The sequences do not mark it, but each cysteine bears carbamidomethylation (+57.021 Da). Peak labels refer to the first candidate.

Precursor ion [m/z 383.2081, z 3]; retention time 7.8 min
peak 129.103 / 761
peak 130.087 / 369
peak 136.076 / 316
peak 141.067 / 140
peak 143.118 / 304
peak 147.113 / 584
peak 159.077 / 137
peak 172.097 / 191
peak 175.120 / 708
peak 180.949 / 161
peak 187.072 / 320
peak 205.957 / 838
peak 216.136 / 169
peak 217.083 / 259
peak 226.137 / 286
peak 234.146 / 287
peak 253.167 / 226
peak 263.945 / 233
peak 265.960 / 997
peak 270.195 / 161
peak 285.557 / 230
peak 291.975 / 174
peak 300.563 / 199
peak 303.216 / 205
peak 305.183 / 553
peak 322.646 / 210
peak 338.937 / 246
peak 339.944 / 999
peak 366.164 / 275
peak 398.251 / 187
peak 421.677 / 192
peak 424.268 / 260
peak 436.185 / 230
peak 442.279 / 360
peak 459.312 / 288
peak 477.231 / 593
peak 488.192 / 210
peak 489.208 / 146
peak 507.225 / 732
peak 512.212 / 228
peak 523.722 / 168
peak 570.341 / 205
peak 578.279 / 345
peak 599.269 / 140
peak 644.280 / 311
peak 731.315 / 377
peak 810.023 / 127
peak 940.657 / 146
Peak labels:
147.113 y1
234.146 y2
305.183 y3
477.231 y5
578.279 y6
270.195 b2
442.279 b4
570.341 b5
129.103 y1-H2O
130.087 y1-NH3
216.136 y2-H2O
253.167 b2-NH3
424.268 b4-H2O
Likeliest peptide: IRATQTGDASK (secure)
Theoretical neutral mass: 1146.5993 Da
Share of listed intensity explained: 31%
Cleavages seen: 7 of 10
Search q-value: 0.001
Protein: Filamin-B (FLNB, O75369)
Location: 1606-1616
Order not shown by the fragments: I1-R2, A3-T4, G7-D8

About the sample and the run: The sample analysed here came from Homo sapiens. Experimental condition: material: conditioned medium; extract: GFP-trap immunoprecipitation after DTBP cross-linking. Proteins were proteolysed with trypsin. These are HCD spectra acquired on Q Exactive HF.